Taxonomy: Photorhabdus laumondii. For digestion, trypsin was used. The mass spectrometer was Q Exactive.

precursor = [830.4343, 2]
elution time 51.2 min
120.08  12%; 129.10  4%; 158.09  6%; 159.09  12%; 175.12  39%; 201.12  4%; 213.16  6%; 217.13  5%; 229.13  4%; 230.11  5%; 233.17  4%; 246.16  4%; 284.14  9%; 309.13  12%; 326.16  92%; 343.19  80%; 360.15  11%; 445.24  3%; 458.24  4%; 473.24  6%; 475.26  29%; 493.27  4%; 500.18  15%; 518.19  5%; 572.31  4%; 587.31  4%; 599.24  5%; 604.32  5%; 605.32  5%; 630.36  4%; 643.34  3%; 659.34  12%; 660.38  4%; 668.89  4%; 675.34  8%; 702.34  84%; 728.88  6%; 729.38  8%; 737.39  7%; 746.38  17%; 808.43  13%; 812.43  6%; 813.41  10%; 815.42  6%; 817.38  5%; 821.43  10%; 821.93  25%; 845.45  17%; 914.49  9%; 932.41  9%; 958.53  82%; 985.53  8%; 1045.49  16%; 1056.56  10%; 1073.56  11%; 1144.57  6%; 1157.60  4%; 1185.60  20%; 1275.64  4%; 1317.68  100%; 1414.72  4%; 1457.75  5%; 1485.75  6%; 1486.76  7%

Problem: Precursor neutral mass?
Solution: 1658.854 Da; that is (m/z − 1.00728) times 2.

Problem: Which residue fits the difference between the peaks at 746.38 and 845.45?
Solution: It works out to 99.07, which fits valine (V) (residue mass 99.07).

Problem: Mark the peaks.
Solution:
175.12: y1
246.16: y2
475.26: y4
675.34: y6
746.38: y7
845.45: y8
958.53: y9
1073.56: y10
1317.68: y12
659.34: y12 2+
737.39: y13 2+
343.19: b2
587.31: b4
702.34: b5
815.42: b6
914.49: b7
985.53: b8
493.27: b8 2+
1056.56: b9
1185.60: b10
1414.72: b12
1485.75: b13
158.09: y1-NH3
229.13: y2-NH3
458.24: y4-NH3
728.88: y13-NH3 2+
326.16: b2-NH3
1157.60: a10
1457.75: a13
821.43: parent-H2O 2+
821.93: parent-NH3 2+
213.16: internal-IV
230.11: internal-TQ
360.15: internal-PFD
473.24: internal-PFDI
572.31: internal-PFDIV
643.34: internal-PFDIVA
120.08: immonium F
159.09: immonium W
729.38: y13-NH3 2+ isotope
1486.76: b13 isotope

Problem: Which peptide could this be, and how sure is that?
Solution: WRPFDIVAAETQAR
Match confidence: 99%